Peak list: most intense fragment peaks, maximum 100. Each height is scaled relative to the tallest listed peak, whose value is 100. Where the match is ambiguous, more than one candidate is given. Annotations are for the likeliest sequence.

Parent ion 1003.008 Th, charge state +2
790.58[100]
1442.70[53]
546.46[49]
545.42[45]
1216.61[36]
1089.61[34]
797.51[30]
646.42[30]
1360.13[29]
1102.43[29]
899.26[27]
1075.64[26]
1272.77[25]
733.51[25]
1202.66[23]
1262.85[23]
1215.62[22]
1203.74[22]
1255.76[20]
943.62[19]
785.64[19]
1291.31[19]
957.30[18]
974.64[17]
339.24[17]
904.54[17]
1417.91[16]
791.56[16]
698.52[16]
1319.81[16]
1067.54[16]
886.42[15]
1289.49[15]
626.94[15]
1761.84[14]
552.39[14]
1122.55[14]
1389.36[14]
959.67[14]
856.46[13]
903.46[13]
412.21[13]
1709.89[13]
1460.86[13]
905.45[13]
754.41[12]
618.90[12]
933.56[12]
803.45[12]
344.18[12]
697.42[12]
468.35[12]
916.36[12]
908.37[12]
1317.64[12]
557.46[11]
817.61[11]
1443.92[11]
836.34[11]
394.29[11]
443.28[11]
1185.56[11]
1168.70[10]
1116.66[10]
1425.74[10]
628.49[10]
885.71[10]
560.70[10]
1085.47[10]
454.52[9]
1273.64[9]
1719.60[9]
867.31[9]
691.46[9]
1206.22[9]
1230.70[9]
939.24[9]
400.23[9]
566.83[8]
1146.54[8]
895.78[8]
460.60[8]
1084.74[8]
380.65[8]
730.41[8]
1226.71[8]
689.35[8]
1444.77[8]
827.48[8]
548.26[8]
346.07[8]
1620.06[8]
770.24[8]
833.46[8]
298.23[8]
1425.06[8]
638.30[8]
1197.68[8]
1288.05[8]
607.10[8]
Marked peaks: 545.42 = y4; 646.42 = y5 +T; 733.51 = y6 +S; 790.58 = y7 +G; 903.46 = y8 +I; 974.64 = y9 +A; 1089.61 = y10 +D; 1202.66 = y11 +L; 803.45 = b7; 1215.62 = b11; 1272.77 = b12 +G; 1460.86 = b14 +ST; 1084.74 = b10-H2O; 1197.68 = b11-H2O; 791.56 = y7 isotope; 1203.74 = y11 isotope; 1273.64 = b12 isotope
Putative peptide: TC[+57.0215]ILDTVLDAIGSTPC[+57.0215]IR
Estimated confidence: probable, 90%
Not ruled out: none in contention
PTMs: carbamidomethylation on C2 and carbamidomethylation on C16 | Elemental formula: C84H145N23O29S2 | Calculated monoisotopic mass: 2004.0020 Da | Intensity explained: 27% | Bond coverage: 8 of 17 | Observed mass: 2004.001 Da | Order not shown by the fragments: T1-V7, P15-R18

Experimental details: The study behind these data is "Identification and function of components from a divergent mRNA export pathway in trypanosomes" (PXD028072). Species sampled: Trypanosoma cruzi Dm28c. Sample details: strain: Dm28c; genotype: wild type. The sample was digested using trypsin. Instrument used: LTQ Orbitrap XL ETD. Fragment m/z values are accurate only to about 0.5.